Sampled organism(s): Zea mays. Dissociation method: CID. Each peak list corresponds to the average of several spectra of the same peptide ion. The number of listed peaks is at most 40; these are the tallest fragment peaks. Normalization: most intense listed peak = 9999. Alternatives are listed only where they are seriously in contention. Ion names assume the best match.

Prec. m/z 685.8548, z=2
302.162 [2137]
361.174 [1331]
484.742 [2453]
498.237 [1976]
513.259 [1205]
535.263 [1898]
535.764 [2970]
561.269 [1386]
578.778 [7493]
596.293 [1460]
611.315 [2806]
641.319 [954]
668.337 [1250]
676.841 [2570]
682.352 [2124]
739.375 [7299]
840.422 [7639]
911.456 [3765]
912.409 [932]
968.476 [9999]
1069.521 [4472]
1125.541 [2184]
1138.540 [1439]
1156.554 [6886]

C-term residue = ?
R (arginine).

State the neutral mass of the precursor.
Using (m/z − 1.00728) × 2, the mass is 1369.695 Da.

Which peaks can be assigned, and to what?
968.48 is y10 | 840.42 is y8 | 578.78 is y12^2 | 739.38 is y7 | 1156.55 is y12 | 1069.52 is y11 | 911.46 is y9 | 611.32 is y5 | 676.84 is precursor-H2O^2 | 484.74 is y10^2 | 1125.54 is b12 | 302.16 is b3 | 682.35 is y6 | 498.24 is y4 | 535.26 is y11^2 | 1138.54 is y12-H2O | 361.17 is y3 | 513.26 is b6-H2O

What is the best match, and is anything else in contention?
TLSTGATGALHDAR 99%

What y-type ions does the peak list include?
y3, y4, y5, y6, y7, y8, y9, y10, y11 and y12.

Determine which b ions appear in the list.
b3 and b12.